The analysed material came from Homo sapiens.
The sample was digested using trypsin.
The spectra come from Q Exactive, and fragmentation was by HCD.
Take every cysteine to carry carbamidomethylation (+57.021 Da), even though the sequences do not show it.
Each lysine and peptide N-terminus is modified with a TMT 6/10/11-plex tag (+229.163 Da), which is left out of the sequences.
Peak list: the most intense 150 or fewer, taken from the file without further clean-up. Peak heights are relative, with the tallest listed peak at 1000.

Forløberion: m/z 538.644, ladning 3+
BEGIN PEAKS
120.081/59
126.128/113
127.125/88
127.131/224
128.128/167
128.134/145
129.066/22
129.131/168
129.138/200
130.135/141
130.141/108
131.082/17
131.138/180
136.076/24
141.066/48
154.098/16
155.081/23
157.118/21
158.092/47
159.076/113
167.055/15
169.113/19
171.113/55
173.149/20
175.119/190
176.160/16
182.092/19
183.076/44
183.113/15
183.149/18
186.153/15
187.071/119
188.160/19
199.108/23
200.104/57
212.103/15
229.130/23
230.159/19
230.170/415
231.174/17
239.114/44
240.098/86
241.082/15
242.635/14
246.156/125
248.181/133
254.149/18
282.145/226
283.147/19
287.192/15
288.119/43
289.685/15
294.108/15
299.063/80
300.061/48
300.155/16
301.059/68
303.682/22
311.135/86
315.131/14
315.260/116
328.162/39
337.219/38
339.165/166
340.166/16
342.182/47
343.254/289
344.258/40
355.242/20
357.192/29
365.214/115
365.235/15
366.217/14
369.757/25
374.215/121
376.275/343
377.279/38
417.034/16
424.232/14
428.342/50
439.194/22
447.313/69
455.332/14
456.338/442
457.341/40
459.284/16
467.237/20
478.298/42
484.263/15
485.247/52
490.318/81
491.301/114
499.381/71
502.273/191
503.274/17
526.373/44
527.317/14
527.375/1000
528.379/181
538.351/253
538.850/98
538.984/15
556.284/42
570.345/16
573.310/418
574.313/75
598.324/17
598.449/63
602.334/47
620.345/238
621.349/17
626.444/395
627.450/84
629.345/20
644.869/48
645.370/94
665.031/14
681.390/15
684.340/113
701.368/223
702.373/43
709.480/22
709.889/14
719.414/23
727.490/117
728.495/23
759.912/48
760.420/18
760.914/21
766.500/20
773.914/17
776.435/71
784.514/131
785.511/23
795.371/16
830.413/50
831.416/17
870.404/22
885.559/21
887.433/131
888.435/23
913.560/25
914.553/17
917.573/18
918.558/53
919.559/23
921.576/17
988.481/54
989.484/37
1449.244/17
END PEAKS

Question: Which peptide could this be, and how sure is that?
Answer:
  LLAVTGEQAQQAR: 99%

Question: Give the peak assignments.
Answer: 126.13 reporter, 127.13 reporter, 127.13 reporter, 128.13 reporter, 128.13 reporter, 129.13 reporter, 129.14 reporter, 130.14 reporter, 130.14 reporter, 131.08 int. TG-CO, 131.14 reporter, 141.07 int. TG-H2O, 158.09 y1-NH3, 159.08 int. TG, 171.11 int. AV, 175.12 y1, 187.07 int. GE, 200.10 int. QA, 229.13 y2-NH3, 230.17 intact tag, 231.17 intact tag M+1, 246.16 y2, 288.12 int. TGE, 315.13 int. GEQ, 315.26 a1, 328.16 int. QAQ, 343.25 b1, 344.26 b1 M+1, 357.19 y3-NH3, 374.22 y3, 428.34 a2, 456.34 b2, 457.34 b2 M+1, 484.26 y4-H2O, 485.25 y4-NH3, 499.38 a3, 502.27 y4, 503.27 y4 M+1, 527.38 b3, 528.38 b3 M+1, 556.28 y5-NH3, 573.31 y5, 574.31 y5 M+1, 598.45 a4, 626.44 b4, 627.45 b4 M+1, 684.34 y6-NH3, 701.37 y6, 702.37 y6 M+1, 709.48 b5-H2O, 727.49 b5, 728.50 b5 M+1, 766.50 b6-H2O, 784.51 b6, 785.51 b6 M+1, 830.41 y7, 831.42 y7 M+1, 870.40 y8-NH3, 885.56 a7, 887.43 y8, 888.44 y8 M+1, 913.56 b7, 988.48 y9, 989.48 y9 M+1